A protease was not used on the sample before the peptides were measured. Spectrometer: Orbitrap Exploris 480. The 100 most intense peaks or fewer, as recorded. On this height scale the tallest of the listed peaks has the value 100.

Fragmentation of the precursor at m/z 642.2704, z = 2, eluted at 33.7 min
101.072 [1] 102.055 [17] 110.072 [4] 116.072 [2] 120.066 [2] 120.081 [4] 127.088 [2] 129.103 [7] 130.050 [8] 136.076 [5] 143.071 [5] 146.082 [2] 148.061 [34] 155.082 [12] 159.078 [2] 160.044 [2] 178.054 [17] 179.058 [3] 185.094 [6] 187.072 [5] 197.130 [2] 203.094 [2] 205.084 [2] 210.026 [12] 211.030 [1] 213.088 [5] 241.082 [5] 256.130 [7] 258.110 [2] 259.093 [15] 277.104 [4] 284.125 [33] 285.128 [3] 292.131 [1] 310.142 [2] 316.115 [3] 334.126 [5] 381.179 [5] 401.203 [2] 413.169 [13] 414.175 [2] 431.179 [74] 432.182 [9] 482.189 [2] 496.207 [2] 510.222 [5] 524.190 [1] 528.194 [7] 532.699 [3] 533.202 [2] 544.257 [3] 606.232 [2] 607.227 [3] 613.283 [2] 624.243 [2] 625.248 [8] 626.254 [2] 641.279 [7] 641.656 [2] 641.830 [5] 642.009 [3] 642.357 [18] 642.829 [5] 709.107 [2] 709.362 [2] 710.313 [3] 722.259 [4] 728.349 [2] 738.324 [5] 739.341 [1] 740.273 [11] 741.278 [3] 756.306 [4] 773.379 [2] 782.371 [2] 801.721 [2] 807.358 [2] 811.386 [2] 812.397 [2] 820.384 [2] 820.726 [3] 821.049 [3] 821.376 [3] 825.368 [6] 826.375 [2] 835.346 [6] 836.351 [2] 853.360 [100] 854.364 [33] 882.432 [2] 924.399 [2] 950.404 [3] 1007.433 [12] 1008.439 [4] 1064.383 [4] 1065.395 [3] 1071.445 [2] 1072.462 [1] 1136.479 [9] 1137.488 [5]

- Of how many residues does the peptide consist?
  Length: 12 residues.

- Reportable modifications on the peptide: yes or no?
  No, none.

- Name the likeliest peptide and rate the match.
  DPPGEEDLPGEE [0.99]

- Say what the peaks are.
  * 102.055 = Imm-E
* 127.088 = int. PG-CO
* 130.050 = y1-H2O
* 148.061 = y1
* 155.082 = int. PG
* 159.078 = int. GE-CO
* 185.094 = a2
* 187.072 = int. GE
* 213.088 = b2
* 259.093 = y2-H2O
* 277.104 = y2
* 284.125 = int. PGE
* 285.128 = int. PGE iso1
* 292.131 = b3-H2O
* 310.142 = b3
* 316.115 = y3-H2O
* 334.126 = y3
* 381.179 = int. PPGE
* 413.169 = y4-H2O
* 414.175 = y4-H2O iso1
* 431.179 = y4
* 432.182 = y4 iso1
* 496.207 = b5
* 510.222 = int. PPGEE
* 528.194 = int. PGEED
* 544.257 = y5
* 625.248 = b6
* 626.254 = b6 iso1
* 641.279 = int. PGEEDL
* 722.259 = b7-H2O
* 740.273 = b7
* 741.278 = b7 iso1
* 825.368 = a8
* 826.375 = a8 iso1
* 835.346 = b8-H2O
* 836.351 = b8-H2O iso1
* 853.360 = b8
* 854.364 = b8 iso1
* 950.404 = b9
* 1007.433 = b10
* 1008.439 = b10 iso1
* 1071.445 = y10
* 1136.479 = b11
* 1137.488 = b11 iso1

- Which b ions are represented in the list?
  b2, b3, b5, b6, b7, b8, b9, b10 and b11.

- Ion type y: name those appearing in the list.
  y1, y2, y3, y4, y5 and y10.

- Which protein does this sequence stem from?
  Carbonic anhydrase 9 (CA9, Q16790), residues 76 to 87.

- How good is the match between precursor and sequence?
  The calculated m/z is 642.2673, so the error is +4.8 ppm.